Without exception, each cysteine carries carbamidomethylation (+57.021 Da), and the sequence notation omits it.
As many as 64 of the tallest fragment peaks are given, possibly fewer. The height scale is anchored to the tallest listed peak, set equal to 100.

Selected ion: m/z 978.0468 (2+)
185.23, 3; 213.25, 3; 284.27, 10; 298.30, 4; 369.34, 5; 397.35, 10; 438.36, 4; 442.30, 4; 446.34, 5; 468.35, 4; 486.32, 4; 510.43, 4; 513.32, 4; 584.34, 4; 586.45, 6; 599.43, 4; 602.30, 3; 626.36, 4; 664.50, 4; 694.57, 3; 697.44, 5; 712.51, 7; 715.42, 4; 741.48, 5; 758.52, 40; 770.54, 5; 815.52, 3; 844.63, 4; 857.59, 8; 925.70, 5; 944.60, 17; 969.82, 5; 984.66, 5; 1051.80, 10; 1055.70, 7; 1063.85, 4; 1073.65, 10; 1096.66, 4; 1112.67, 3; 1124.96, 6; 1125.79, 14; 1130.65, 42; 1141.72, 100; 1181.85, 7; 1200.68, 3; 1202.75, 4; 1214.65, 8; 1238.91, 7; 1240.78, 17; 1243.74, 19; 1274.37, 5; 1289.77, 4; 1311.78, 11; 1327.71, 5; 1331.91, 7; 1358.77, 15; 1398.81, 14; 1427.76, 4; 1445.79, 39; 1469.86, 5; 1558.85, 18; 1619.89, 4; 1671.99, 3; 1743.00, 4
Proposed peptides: {"VIALLSDLGESVPATSINR": 0.99}
Elemental formula: C85H147N23O29
Calculated mass: 1954.0735 Da
Share of listed intensity explained: 46%
Backbone bonds with an ion: 11 of 18
Neutral mass: 1954.079 Da
Order not shown by the fragments: V1-I2, P13-R19
Annotation: 758.52 y7 | 857.59 y8 | 944.60 y9 | 1073.65 y10 | 1130.65 y11 | 1243.74 y12 | 1358.77 y13 | 1445.79 y14 | 1558.85 y15 | 1671.99 y16 | 1743.00 y17 | 213.25 b2 | 284.27 b3 | 397.35 b4 | 510.43 b5 | 712.51 b7 | 741.48 y7-NH3 | 1055.70 y10-H2O | 1112.67 y11-H2O | 1427.76 y14-H2O | 694.57 b7-H2O | 185.23 a2 | 369.34 a4

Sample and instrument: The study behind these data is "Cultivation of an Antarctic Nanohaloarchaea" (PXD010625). Experimental condition: run type: fraction series; organism: Candidatus Nanohaloarchaeum antarcticus with Halorubrum lacusprofundi (enrichment co-culture); material: cells (whole cell protein extract); extract: SDS-PAGE gel slice, in-gel trypsin digest; fraction: gel slice 52-95 kDa. Enzyme: trypsin. Data were collected on Orbitrap Fusion Lumos. The fragment scans are low resolution (about ±0.5 m/z).